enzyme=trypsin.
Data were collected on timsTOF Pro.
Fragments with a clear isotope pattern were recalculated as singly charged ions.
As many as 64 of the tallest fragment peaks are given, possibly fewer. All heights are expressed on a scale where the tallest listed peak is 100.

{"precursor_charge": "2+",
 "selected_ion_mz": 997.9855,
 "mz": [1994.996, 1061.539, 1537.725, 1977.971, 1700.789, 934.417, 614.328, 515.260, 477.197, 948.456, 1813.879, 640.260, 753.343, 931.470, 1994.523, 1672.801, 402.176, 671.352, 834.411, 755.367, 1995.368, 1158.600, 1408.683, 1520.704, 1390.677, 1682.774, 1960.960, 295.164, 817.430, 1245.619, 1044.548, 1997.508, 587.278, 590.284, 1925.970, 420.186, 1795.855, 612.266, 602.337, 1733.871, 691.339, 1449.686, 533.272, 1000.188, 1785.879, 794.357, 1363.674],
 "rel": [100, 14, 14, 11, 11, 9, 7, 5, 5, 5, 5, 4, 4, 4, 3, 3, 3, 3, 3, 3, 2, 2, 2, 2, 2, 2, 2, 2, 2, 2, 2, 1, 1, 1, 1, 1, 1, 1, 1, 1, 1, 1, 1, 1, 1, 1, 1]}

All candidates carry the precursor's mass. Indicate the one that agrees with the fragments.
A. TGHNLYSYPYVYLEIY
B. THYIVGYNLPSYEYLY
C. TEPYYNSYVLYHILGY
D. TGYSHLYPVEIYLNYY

Candidate B, THYIVGYNLPSYEYLY.

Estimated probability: 0.90
Identified fragments: 295.16 = y2; 402.18 = b3; 477.20 = PSYE internal; 515.26 = b4; 614.33 = b5; 640.26 = PSYEY internal; 671.35 = b6; 753.34 = PSYEYL internal; 834.41 = b7; 934.42 = y7; 948.46 = b8; 1061.54 = b9; 1158.60 = b10; 1245.62 = b11; 1390.68 = b12-H2O; 1408.68 = b12; 1520.70 = b13-NH3; 1537.73 = b13; 1672.80 = a14; 1682.77 = b14-H2O; 1700.79 = b14; 1785.88 = a15; 1795.86 = b15-H2O; 1813.88 = b15